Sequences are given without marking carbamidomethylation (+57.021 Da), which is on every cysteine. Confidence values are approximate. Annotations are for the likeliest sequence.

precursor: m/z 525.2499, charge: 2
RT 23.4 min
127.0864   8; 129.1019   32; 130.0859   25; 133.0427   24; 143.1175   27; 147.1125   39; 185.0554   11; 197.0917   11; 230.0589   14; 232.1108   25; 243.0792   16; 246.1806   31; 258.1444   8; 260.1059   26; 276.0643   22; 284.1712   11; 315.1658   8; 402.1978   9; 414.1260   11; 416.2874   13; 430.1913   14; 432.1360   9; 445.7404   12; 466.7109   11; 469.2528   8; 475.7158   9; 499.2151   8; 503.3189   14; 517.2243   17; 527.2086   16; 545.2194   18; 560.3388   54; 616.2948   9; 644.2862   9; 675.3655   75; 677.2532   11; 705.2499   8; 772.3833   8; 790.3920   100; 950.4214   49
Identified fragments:
129.1019,y_1-18
130.0859,y_1-17
133.0427,imm. C(cam)
147.1125,y_1
232.1108,a_2
246.1806,y_2
258.1444,internal SGL
260.1059,b_2
276.0643,internal CD
315.1658,internal GSGL
416.2874,y_4
466.7109,y_9-18(2+)
475.7158,y_9(2+)
503.3189,y_5
560.3388,y_6
675.3655,y_7
772.3833,y_8-18
790.3920,y_8
950.4214,y_9
Peptide call: VCDN(deam)GSGLVK [99%]
Calculated mass: 1048.4859 Da
Mass error: -0.6 ppm
Cleavages seen: 8 of 9
Measured neutral mass: 1048.485 Da

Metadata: Species sampled: Homo sapiens. Sample details: clinical group: histologically normal; time: adult; material: esophagus; extract: basic reversed-phase peptide fractionation; method: basic reversed-phase fractionation, LTQ Orbitrap Elite; fraction: 12. Fragment ions were generated by HCD.